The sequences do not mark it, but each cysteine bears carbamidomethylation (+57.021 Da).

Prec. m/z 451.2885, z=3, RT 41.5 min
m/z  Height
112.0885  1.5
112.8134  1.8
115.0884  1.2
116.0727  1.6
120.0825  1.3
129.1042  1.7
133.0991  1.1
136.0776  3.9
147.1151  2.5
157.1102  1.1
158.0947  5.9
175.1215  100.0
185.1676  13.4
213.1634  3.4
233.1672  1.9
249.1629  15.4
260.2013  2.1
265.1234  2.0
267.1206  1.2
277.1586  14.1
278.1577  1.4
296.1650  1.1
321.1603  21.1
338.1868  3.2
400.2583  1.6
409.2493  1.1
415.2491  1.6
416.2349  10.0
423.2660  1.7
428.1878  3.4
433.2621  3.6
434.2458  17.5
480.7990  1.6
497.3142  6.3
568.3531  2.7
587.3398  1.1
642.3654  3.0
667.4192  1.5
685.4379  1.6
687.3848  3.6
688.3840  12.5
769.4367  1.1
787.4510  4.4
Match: KTLLTQVAPPGVK, fairly confident, 90%
Backbone bonds with an ion: 5 of 12 | Protein: Fructose-specific PTS enzymes: IIB component (levE, A0A2X0QLZ7) | Protein positions: 44-56 | Taxon: Brochothrix thermosphacta
Peak annotations: 129.1042 -> y1-H2O, 147.1151 -> y1, 249.1629 -> y5++, 400.2583 -> y4, 497.3142 -> y5, 568.3531 -> y6, 667.4192 -> y7, 685.4379 -> b6

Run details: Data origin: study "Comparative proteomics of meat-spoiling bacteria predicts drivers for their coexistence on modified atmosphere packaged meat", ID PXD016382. Proteins were digested with trypsin. The peptide ions were fragmented by HCD; the mass spectrometer was Q Exactive HF-X.